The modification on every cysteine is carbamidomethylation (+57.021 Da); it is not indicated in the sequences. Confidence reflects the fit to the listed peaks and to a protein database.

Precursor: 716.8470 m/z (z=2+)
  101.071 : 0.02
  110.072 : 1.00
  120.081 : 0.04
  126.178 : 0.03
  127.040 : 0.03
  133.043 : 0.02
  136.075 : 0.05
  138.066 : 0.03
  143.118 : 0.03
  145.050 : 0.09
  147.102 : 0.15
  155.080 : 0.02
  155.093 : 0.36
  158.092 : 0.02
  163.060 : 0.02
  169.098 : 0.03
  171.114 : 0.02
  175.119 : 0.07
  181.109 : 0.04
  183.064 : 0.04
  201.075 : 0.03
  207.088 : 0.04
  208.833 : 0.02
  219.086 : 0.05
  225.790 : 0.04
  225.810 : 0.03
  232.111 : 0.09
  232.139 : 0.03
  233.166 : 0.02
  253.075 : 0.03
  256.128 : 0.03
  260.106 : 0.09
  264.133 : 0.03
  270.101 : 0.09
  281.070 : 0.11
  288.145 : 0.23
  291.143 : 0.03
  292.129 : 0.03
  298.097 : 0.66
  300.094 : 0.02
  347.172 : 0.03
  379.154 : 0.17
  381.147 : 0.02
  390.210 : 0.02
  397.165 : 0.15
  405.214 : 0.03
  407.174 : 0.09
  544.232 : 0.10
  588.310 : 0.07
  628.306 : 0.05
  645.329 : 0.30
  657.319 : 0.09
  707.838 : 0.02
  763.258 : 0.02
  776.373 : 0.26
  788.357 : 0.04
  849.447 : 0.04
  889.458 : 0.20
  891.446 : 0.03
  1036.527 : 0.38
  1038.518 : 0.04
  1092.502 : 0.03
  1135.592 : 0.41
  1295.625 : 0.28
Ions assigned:
175.119	y1
232.139	y2
390.210	y4
588.310	y6
645.329	y7
776.373	y8
889.458	y9
1036.527	y10
1135.592	y11
1295.625	y12
298.097	b2
397.165	b3
544.232	b4
657.319	b5
788.357	b6
158.092	y1-NH3
628.306	y7-NH3
379.154	b3-H2O
270.101	a2
707.838	precursor-H2O²⁺
155.080	int(GP)
232.111	int(CV-CO)
256.128	int(GPT)
260.106	int(CV)
407.174	int(CVF)
110.072	H immonium
120.081	F immonium
133.043	C(cam) immonium
Leading candidate: HCVFLMGPTGTGR
Estimated confidence: 0.99
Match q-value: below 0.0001
Residues whose order the peaks leave open: P8-T9, G10-T11

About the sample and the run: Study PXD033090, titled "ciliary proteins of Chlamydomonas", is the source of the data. The sample material stems from Chlamydomonas reinhardtii. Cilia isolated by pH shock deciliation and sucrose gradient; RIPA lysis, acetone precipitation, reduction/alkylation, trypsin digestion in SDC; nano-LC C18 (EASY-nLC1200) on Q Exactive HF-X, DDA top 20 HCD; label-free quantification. Recorded for this sample: strain: 21gr (CC-1690, mt+); genotype: wild type; material: cilia. Peptides were generated by digestion with trypsin. The fragmentation method was HCD.